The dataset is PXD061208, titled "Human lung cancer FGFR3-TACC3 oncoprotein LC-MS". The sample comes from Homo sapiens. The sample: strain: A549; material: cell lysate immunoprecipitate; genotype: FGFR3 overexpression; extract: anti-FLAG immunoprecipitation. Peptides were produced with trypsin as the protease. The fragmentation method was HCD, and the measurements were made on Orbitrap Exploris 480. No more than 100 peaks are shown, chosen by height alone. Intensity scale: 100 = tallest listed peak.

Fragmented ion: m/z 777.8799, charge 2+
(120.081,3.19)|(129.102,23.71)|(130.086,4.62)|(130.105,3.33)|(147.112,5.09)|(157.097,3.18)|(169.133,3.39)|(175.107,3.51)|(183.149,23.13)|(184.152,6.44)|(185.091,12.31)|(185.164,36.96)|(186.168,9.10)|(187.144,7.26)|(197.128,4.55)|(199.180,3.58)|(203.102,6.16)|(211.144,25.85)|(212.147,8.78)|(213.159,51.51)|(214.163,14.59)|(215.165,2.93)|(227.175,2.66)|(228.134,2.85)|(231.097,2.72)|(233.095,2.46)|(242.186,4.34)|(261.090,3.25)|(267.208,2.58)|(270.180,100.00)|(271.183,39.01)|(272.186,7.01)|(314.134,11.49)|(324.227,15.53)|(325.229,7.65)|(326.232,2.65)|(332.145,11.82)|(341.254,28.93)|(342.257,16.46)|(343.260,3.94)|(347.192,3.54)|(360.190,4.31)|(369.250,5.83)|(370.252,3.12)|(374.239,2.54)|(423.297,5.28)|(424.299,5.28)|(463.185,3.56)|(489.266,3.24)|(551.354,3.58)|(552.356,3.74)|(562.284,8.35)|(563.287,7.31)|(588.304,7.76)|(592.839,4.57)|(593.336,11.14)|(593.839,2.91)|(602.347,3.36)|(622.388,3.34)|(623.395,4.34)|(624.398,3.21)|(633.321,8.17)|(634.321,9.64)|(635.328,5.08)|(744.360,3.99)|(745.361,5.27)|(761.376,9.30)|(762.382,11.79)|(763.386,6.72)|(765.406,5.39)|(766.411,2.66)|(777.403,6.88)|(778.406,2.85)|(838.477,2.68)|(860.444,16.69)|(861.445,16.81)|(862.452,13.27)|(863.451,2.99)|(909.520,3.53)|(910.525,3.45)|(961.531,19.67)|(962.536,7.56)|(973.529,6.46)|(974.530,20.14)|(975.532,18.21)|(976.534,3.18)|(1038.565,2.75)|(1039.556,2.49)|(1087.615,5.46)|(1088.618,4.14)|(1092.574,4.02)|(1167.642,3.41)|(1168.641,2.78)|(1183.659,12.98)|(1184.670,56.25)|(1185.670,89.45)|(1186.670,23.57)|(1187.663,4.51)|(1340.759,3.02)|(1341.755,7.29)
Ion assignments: 147.112 y1 +K, 374.239 y3 +LN, 489.266 y4 +D, 602.347 y5 +L, 765.406 y6 +Y, 961.531 y8 +PV, 1092.574 y9 +M, 203.102 b2 +TT, 332.145 b3 +E, 463.185 b4 +M, 129.102 y1-H2O, 130.086 y1-NH3, 185.091 b2-H2O, 314.134 b3-H2O, 175.107 a2, 130.105 y1-H2O+i, 766.411 y6+i, 962.536 y8+i
Sequence: TTEMMPVYLDLNK
Confidence: fairly confident
Modifications: none | Calculated mass: 1553.7470 Da | Share of listed intensity explained: 13% | Bonds covered: 9 of 12 | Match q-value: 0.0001 | Species: Homo sapiens | Precursor neutral mass: 1553.745 Da | Order not fixed by the main ion series: P6-V7, L11-N12
Probably co-isolated: VLGVPIIVQASQAEK (2+, m/z 776.46): 213.159 b2, 270.180 b3, 347.192 y3, 369.250 b4, 562.284 y5, 633.321 y6, 761.376 y7, 860.444 y8, 973.529 y9, 1183.659 y11